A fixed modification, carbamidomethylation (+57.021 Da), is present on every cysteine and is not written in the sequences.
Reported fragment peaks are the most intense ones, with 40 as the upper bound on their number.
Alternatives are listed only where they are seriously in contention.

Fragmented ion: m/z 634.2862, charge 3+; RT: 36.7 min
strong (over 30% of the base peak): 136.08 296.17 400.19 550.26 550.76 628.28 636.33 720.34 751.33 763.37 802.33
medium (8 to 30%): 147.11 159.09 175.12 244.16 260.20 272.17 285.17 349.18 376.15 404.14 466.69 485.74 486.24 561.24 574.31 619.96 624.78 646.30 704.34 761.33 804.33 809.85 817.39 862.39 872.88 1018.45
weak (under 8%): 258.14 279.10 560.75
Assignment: RQN(+0.98)GTEDESYEYRPR
Reliability: high
Molecular formula: C78H117N25O31
Calculated mass: 1899.8347 Da
Mass error: +1.1 ppm
Intensity explained: 56%
Protein: Protein furry homolog-like (FRYL, O94915)
Species: Homo sapiens
Order taken from the database: G4-D7, S9-E11, Y12-R13
Annotated peaks:
175.12 → y1
272.17 → y2
296.17 → y4++
485.74 → y7++
550.26 → y8++
751.33 → y12++
872.88 → y14++
285.17 → b2
400.19 → b3
802.33 → b7
574.31 → y4-NH3
628.28 → precursor-H2O+++
136.08 → imm(Y)
550.76 → y8++ isotope

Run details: The sample material stems from Homo sapiens. The sample: material: peripheral blood mononuclear cell nuclear extract; treatment: none (nuclear proteome); extract: nuclear extract, FASP digest; method: label-free, SAX fractionation; fraction: SAX pH 8. The digesting enzyme was trypsin. Ion dissociation was performed by HCD.